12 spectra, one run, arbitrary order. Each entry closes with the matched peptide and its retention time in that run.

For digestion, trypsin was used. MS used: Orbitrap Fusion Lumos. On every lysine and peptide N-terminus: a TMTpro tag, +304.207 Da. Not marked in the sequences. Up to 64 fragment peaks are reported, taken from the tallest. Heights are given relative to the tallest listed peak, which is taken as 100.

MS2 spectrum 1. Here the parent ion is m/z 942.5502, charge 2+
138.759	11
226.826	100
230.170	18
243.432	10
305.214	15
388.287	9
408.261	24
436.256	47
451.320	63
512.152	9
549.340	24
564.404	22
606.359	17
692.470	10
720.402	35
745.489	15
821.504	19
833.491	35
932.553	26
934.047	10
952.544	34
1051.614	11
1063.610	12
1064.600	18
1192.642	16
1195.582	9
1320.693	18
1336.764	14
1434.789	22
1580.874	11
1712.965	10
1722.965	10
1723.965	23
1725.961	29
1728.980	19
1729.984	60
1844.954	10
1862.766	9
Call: MIGNLVMEQLK
How sure: very strong
Fragment matches:
451.320	y1
436.256	b1
720.402	b4
833.491	b5
952.544	y5
932.553	b6
549.340	b2
408.261	a1
564.404	y2
821.504	y4
1320.693	b9
606.359	b3
1192.642	b8
305.214	intact tag
1051.614	y6
692.470	y3
934.047	parent-NH3^2+
RT: 86.5 min

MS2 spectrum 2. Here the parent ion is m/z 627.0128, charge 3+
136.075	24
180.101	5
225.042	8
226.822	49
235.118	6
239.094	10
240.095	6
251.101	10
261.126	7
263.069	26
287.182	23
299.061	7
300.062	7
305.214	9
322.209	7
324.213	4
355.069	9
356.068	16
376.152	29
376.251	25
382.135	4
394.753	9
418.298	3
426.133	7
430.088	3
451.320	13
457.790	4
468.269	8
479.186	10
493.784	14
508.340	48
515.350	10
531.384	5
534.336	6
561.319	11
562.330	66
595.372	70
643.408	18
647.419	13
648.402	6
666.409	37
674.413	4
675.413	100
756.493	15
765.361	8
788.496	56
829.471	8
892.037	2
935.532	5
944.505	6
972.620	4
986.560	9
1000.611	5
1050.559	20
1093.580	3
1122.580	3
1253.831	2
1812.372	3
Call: AWILM(+15.99)DYASGK
How sure: very strong
Fragment matches:
675.413	b3
595.372	y3
562.330	b2
788.496	b4
508.340	y2
666.409	y4
376.152	internal-LM(+15.99)D
263.069	internal-M(+15.99)D
376.251	b1
136.075	imm Y
1050.559	b6
647.419	a3
451.320	y1
305.214	intact tag
986.560	b6-CH4SO
829.471	y5
261.126	internal-LM(+15.99)
426.133	internal-M(+15.99)DY
944.505	y6
534.336	a2
648.402	y4-H2O
935.532	b5
RT: 81.0 min

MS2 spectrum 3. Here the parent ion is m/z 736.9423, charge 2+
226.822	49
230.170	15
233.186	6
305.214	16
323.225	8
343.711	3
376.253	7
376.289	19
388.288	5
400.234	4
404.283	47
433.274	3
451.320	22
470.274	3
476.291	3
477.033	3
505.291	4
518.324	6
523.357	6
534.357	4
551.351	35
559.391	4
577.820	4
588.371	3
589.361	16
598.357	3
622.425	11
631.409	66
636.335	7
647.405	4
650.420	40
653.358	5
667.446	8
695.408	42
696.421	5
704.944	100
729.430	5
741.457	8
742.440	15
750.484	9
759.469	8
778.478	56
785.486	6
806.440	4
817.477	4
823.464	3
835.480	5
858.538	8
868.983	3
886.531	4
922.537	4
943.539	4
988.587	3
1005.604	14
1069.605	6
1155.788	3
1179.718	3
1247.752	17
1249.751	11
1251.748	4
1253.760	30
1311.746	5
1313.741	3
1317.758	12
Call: VFVQPM(+15.99)K
How sure: very strong
Fragment matches:
704.944	parent-CH4SO^2+
631.409	y3-CH4SO
778.478	b4
404.283	b1
695.408	y3
650.420	b3
551.351	b2
451.320	y1
376.289	a1
305.214	intact tag
1005.604	y6-CH4SO
622.425	a3
750.484	a4
759.469	y4-CH4SO
858.538	y5-CH4SO
523.357	a2
1069.605	y6
806.440	y4-NH3
534.357	y2-CH4SO
922.537	y5
598.357	y2
823.464	y4
RT: 60.4 min

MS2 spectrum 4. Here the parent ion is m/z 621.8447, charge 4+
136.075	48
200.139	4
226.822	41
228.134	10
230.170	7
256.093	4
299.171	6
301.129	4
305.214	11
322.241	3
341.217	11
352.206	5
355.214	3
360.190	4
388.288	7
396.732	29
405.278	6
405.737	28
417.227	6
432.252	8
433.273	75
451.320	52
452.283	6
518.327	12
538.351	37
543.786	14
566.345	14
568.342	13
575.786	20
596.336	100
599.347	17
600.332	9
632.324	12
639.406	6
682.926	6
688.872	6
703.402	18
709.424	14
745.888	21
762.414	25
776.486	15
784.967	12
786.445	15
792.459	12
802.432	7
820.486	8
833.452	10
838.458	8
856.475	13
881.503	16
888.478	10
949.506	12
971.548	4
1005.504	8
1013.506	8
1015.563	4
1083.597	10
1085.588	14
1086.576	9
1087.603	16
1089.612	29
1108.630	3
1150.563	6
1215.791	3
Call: QYITALNIIHYM(+15.99)HDK
How sure: very strong
Fragment matches:
596.336	b2
433.273	b1
451.320	y1
136.075	imm Y
745.888	y9^2+
575.786	y6^2+
703.402	y3
881.503	b5
786.445	y4-CH4SO
543.786	y6-CH4SO^2+
566.345	y2
709.424	b3
568.342	a2
856.475	y12-CH4SO^2+
949.506	y5-CH4SO
632.324	y7^2+
792.459	b4-H2O
305.214	intact tag
341.217	internal-LNI
888.478	y12^2+
228.134	internal-LN
1013.506	y5
802.432	y10^2+
299.171	internal-ALN
1150.563	y6
688.872	y8^2+
405.278	a1
352.206	y3^2+
301.129	internal-HY
200.139	internal-LN-CO
1108.630	b7
RT: 73.5 min

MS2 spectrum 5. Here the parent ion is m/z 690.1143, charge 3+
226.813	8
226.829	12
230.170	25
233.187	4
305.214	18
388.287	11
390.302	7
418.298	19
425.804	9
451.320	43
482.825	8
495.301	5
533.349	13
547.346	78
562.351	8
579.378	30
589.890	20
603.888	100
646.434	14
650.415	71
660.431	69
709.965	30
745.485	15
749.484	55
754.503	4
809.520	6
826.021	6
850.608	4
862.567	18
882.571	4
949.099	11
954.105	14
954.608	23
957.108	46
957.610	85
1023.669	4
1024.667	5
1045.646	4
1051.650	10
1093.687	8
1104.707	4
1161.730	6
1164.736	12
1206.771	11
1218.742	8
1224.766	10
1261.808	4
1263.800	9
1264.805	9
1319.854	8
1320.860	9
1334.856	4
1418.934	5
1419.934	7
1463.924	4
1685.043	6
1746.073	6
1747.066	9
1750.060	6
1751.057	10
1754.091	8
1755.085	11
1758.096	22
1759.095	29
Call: LKNELIVAQK
How sure: very strong
Fragment matches:
603.888	b5^2+
547.346	b4^2+
650.415	y3
660.431	b6^2+
749.484	y4
451.320	y1
579.378	y2
709.965	b7^2+
418.298	b1
862.567	y5
305.214	intact tag
745.485	b8^2+
1206.771	b5
425.804	b2^2+
1320.860	b6 13C
1319.854	b6
1093.687	b4
482.825	b3^2+
1218.742	y8
562.351	y2-NH3
390.302	a1
1419.934	b7 13C
809.520	b9^2+
826.021	y9^2+
1418.934	b7
850.608	b2
RT: 66.2 min

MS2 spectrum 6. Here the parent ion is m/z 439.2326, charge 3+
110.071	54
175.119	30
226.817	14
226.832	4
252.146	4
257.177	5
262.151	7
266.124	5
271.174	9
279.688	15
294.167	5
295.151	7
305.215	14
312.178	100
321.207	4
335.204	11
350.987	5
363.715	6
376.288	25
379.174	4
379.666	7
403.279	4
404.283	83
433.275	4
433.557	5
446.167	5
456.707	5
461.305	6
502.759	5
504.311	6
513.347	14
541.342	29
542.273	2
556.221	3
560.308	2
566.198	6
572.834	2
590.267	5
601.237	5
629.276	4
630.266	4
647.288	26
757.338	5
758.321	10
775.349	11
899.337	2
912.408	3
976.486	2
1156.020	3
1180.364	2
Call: VHQGYDHR
How sure: very strong
Fragment matches:
312.178	y2
404.283	b1
110.071	imm H
175.119	y1
541.342	b2
647.288	y5
376.288	a1
513.347	a2
305.215	intact tag
335.204	b3^2+
775.349	y6
758.321	y6-NH3
271.174	b2^2+
295.151	y2-NH3
379.666	y6-NH3^2+
363.715	b4^2+
502.759	b6^2+
294.167	y2-H2O
757.338	y6-H2O
456.707	y7^2+
266.124	internal-HQ
590.267	y4
433.557	parent-NH3^3+
630.266	y5-NH3
629.276	y5-H2O
379.174	y6-H2O^2+
912.408	y7
RT: 20.9 min

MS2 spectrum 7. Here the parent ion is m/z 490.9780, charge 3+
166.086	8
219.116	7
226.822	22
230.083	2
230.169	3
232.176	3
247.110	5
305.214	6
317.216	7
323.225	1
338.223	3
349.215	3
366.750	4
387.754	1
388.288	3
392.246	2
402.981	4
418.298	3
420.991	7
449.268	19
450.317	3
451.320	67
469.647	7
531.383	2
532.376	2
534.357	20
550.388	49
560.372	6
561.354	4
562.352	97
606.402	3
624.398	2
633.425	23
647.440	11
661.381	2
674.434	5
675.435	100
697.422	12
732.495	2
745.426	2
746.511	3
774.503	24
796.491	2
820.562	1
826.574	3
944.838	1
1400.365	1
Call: SGLLVM(+15.99)VK
How sure: very strong
Fragment matches:
675.435	b4
562.352	b3
451.320	y1
550.388	y2
774.503	b5
633.425	y3-CH4SO
534.357	a3
449.268	b2
697.422	y3
647.440	a4
317.216	y3-CH4SO^2+
219.116	internal-VM(+15.99)-CO
469.647	parent-CH4SO^3+
305.214	intact tag
247.110	internal-VM(+15.99)
349.215	y3^2+
746.511	a5
732.495	y4-CH4SO
392.246	b1
796.491	y4
532.376	y2-H2O
RT: 68.4 min

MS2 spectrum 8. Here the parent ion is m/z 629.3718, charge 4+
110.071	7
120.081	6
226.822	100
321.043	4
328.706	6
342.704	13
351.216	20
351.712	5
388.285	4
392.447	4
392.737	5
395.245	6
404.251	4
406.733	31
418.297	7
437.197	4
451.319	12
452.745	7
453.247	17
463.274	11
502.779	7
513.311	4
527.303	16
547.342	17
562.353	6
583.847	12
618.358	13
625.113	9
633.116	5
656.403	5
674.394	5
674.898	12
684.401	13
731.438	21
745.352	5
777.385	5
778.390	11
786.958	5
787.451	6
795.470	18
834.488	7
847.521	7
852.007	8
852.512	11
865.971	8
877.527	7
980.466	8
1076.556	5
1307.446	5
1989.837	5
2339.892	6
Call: LEHQLQLLQEAVNSKR
How sure: very strong
Fragment matches:
406.733	b4^2+
731.438	y10^2+
795.470	y11^2+
547.342	b2
527.303	b6^2+
618.358	y8^2+
342.704	b3^2+
684.401	b3
583.847	b7^2+
674.898	y9^2+
463.274	b5^2+
852.512	y12^2+ 13C
625.113	parent-NH3^4+
852.007	y12^2+
418.297	b1
110.071	imm H
786.958	y11-NH3^2+
656.403	a3
RT: 82.4 min

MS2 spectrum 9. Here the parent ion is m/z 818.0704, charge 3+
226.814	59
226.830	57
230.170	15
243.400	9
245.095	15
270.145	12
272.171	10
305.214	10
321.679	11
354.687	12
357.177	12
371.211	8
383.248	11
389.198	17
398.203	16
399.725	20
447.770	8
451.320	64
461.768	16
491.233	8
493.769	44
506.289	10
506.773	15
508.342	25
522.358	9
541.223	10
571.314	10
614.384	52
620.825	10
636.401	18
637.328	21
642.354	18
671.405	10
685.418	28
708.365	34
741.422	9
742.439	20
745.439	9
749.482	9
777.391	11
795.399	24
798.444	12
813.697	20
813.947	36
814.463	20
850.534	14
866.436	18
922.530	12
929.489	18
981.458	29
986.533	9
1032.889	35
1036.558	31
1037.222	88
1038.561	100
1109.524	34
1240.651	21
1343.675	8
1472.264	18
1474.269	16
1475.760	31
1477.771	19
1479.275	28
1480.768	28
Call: SNMASADQPSVMDEAYK
How sure: very strong
Fragment matches:
451.320	y1
614.384	y2
708.365	b4
1109.524	b8
981.458	b7
685.418	y3
795.399	b5
637.328	b3
814.463	y4
866.436	b6
929.489	y5
777.391	b5-H2O
305.214	intact tag
506.289	b2
1343.675	y9
Probable second peptide in the scan: HEAVGVDLDPEPM(+15.99)AYGK (3+), giving y2 508.342, b2 571.314, b3 642.354, y3 671.405, b4 741.422, y4 742.439, b5 798.444, y6 986.533, b9 1240.651
RT: 60.7 min

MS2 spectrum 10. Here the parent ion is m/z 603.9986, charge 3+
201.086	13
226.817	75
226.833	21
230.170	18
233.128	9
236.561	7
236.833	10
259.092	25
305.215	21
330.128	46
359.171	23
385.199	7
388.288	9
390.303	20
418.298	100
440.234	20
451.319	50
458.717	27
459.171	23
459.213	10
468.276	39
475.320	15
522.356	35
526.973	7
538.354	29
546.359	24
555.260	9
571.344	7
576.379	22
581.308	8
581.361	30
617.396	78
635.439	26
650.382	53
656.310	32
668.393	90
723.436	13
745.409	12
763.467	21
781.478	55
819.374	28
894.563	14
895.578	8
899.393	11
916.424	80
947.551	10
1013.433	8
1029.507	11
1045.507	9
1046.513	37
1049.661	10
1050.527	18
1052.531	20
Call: YLSLLPYTDRHQ
How sure: very strong
Fragment matches:
668.393	b3
916.424	y7
781.478	b4
650.382	b3-H2O
468.276	b1
656.310	y5
581.361	b2
819.374	y6
458.717	y7^2+
763.467	b4-H2O
305.215	intact tag
440.234	y3
894.563	b5
899.393	y7-NH3
1029.507	y8
555.260	y4
RT: 75.5 min

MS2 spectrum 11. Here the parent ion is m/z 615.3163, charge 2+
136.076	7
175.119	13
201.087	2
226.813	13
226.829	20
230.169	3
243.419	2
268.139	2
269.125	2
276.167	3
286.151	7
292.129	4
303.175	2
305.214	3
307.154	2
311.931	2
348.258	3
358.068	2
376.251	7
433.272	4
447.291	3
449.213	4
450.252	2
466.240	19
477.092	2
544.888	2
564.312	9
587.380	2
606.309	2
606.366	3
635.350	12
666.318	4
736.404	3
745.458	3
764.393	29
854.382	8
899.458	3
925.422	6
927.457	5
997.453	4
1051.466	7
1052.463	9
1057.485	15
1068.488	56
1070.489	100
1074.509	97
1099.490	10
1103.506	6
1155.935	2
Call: AGMAEYQR
How sure: very strong
Fragment matches:
764.393	b5
466.240	y3
175.119	y1
635.350	b4
564.312	b3
854.382	y7
136.076	imm Y
376.251	b1
286.151	y2-NH3
927.457	b6
449.213	y3-NH3
666.318	y5
433.272	b2
899.458	a6
348.258	a1
305.214	intact tag
303.175	y2
606.309	parent-H2O^2+
RT: 37.2 min

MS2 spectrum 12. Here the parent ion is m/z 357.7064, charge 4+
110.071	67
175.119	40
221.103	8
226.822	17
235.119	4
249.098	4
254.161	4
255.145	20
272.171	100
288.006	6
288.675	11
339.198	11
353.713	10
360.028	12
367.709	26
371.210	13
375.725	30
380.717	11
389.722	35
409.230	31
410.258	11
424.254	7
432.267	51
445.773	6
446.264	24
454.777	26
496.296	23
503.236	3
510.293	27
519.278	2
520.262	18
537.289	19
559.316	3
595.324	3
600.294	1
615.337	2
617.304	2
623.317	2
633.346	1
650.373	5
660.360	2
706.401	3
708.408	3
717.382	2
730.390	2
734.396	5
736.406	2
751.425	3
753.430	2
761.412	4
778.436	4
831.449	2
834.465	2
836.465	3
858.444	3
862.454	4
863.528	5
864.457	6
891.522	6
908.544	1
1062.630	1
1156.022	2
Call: RDTTLQHPR
How sure: very strong
Fragment matches:
272.171	y2
110.071	imm H
175.119	y1
389.722	b4^2+
409.230	y3
510.293	b6^2+
446.264	b5^2+
255.145	y2-NH3
537.289	y4
520.262	y4-NH3
339.198	b3^2+
380.717	b4-H2O^2+
288.675	b2^2+
891.522	b5
734.396	y6-NH3
650.373	y5
863.528	a5
778.436	b4
254.161	y2-H2O
235.119	internal-HP
761.412	b4-NH3
751.425	y6
559.316	b2-NH3
519.278	y4-H2O
660.360	b3-NH3
633.346	y5-NH3
RT: 23.5 min